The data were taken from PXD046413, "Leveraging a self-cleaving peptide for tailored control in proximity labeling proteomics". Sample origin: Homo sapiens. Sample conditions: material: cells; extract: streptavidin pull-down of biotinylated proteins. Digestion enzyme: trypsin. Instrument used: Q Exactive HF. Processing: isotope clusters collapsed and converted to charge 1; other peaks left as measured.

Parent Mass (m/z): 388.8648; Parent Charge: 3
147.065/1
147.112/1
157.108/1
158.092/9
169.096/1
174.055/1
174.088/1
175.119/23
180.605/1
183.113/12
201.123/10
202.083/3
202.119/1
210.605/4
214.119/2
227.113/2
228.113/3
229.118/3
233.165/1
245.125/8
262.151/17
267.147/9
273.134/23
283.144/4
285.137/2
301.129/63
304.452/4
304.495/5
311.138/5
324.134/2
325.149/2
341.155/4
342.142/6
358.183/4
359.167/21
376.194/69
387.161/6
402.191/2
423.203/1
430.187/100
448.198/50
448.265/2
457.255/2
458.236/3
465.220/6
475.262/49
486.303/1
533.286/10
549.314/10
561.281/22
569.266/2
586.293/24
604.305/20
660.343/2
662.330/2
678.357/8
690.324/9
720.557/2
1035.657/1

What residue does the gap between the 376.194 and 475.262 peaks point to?
A gap of 99.068 fits valine (V), residue mass 99.068.

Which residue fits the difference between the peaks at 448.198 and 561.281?
Gap of 113.083 observed, consistent with residue mass 113.084 for leucine or isoleucine (L/I).

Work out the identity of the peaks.
ion	m/z
y1	175.119
y2	262.151
y3	376.194
y4	475.262
y5	604.305
b2	301.129
b3	448.198
b4	561.281
b5	690.324
y1-H2O	157.108
y1-NH3	158.092
y2-NH3	245.125
y3-H2O	358.183
y3-NH3	359.167
y4-H2O	457.255
y4-NH3	458.236
y5-H2O	586.293
b3-H2O	430.187
a2	273.134
a4	533.286
a5	662.330
int. NS-CO	174.088
int. EV-CO	201.123
int. NS	202.083
int. VN	214.119
int. EV	229.118
int. YF-CO	283.144
int. YF	311.138

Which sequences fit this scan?
HYFIEVNSR (firm)

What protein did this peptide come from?
Pyruvate carboxylase, mitochondrial (PC, P11498), residues 320 to 328.

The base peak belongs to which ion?
m/z 430.187 is identified as b3-H2O, representing the first 3 residues (HYF), charge 1+ after loss of water.

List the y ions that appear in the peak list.
y1, y2, y3, y4 and y5.

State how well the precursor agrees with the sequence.
Error +0.2 ppm vs. calculated m/z 388.8647.